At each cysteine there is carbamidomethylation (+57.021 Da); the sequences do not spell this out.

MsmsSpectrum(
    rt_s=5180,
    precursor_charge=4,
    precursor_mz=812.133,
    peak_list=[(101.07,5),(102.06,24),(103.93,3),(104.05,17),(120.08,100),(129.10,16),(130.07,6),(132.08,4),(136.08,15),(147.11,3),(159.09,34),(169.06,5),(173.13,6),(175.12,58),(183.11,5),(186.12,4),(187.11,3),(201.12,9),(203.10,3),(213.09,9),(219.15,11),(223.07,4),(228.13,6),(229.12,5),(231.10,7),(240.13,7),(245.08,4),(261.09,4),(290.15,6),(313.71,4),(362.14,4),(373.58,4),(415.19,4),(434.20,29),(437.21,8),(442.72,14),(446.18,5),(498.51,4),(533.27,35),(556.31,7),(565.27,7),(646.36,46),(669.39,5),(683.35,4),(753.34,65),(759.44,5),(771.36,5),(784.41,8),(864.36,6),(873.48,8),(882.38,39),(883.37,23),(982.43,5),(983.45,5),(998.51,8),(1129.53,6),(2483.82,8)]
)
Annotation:
immonium F	120.08
y6	753.34
y1	175.12
y7	882.38
immonium E	102.06
immonium M	104.05
a2	129.10
int(ET-H2O)	213.09
int(TV)	201.12
y3	437.21
b10	998.51
b8	784.41
y4	565.27
int(ET)	231.10
b6	556.31
y7-H2O	864.36
int(TV-CO)	173.13
y2	290.15
immonium Q	101.07
int(TV-H2O)	183.11
b15-NH3²⁺	771.36
int(ID)	229.12
b7	669.39
int(DE)	245.08
int(ME)	261.09
int(GK)	186.12
int(TME)	362.14
int(ET-CO)	203.10
Best hit: VGKDGVIDVDEAQTMETVTEFVEGMQFDR [90%]
PTMs: none
Matched intensity: 59%
Observed mass: 3244.503 Da
Order not shown by the fragments: V1-V6, V9-D10, E11-V22, G24-M25
Probably mixed in: EKTEWVELVDSGWNILVGSDR, 3+, precursor 811.41. Ions: y4 434.20, y5 533.27, y6 646.36, y8 873.48

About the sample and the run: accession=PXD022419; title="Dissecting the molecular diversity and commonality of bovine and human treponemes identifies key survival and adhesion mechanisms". Experimental condition: material: cell pellet. The peptides result from digestion with trypsin. Acquisition was done on Q Exactive.